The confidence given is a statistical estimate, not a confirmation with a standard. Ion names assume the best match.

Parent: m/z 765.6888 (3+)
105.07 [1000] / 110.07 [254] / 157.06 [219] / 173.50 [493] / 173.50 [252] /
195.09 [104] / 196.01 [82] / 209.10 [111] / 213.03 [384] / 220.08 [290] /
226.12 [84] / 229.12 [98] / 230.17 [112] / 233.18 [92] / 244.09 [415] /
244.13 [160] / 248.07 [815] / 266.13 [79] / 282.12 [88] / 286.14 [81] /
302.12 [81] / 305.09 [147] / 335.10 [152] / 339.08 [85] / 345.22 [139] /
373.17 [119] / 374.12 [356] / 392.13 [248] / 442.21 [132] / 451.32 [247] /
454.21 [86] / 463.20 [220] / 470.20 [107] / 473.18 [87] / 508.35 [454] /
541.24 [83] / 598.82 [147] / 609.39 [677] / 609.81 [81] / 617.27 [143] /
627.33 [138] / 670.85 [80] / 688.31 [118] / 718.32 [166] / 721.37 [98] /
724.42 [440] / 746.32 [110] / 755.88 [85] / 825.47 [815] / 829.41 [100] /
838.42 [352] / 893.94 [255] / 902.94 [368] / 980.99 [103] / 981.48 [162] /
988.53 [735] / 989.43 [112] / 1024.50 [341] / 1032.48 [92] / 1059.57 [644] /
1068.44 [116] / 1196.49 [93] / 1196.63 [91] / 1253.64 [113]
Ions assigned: 451.32: y1; 508.35: y2; 609.39: y3; 724.42: y4; 825.47: y5; 988.53: y6; 1059.57: y7; 1196.63: y8; 598.82: y8^2; 1253.64: y9; 627.33: y9^2; 670.85: y10^2; 721.37: y11^2; 838.42: y13^2; 902.94: y14^2; 980.99: y16^2; 1024.50: y17^2; 248.07: b2; 335.10: b3; 392.13: b4; 755.88: y12-H2O^2; 829.41: y13-H2O^2; 893.94: y14-H2O^2; 374.12: b4-H2O; 473.18: b5-H2O; 220.08: a2; 195.09: int(GH); 209.10: int(HA); 226.12: int(SGV-H2O); 229.12: int(VE); 244.13: int(SGV); 266.13: int(GHA); 282.12: int(SGH); 286.14: int(GVE); 305.09: int(C(cam)SG); 373.17: int(SGVE); 110.07: imm(H); 981.48: y16^2 isotope
Proposed peptides:
- SC(cam)SGVEFSTSGHAYTDTGK(tmtpro) (99%)
Mods: carbamidomethylation on C2 and a TMTpro tag on K19; Theoretical neutral mass: 2294.0446 Da; Intensity explained: 66%; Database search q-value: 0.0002; Species: Mus musculus; Observed mass: 2294.045 Da; Order not shown by the fragments: S1-C2, F7-S8

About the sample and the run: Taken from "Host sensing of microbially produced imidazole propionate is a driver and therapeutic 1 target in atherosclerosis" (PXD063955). The sample originates from Mus musculus. The digestion used trypsin. The instrument was Orbitrap Fusion, and the fragmentation method was HCD.